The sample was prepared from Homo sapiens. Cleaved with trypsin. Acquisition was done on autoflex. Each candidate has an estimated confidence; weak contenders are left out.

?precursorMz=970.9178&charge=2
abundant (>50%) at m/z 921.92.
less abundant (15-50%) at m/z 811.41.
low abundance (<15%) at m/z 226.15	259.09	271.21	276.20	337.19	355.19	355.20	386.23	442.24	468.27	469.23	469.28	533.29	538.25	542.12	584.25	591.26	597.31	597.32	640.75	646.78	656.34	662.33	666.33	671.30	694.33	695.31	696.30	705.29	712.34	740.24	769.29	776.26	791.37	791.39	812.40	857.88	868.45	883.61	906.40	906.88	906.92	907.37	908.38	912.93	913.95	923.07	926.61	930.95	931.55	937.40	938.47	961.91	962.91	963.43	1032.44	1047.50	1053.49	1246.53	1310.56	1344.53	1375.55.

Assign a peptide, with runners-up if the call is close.
* KPEIEDVGS(ph)DEEEEKK	99%

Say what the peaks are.
921.92 → precursor-98^2
811.41 → b7
906.88 → y15^2
533.29 → y4
712.34 → b6
597.32 → b5
1032.44 → y9-98
857.88 → y15-98^2
906.40 → y7
695.31 → b6-17
469.23 → b9-98^2
337.19 → b3-18
1246.53 → y11-98
694.33 → b6-18
961.91 → precursor-18^2
355.19 → b3
1310.56 → b12-98
662.33 → y5
791.39 → y6
868.45 → b8
584.25 → int(PEIED)
259.09 → int(EE)
769.29 → b13^2
591.26 → b11-98^2
1344.53 → y11
386.23 → y3-18

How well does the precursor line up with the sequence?
The calculated m/z equals 970.9223; accordingly, the error equals -4.6 ppm.

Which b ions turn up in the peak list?
b3, b5, b6, b7, b8 and b13.

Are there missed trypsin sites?
1, namely after K15.

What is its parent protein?
Heat shock protein HSP 90-alpha A2 (HSP90AA2P, Q14568), residues 255 to 270; number of other genes with the same peptide: 2.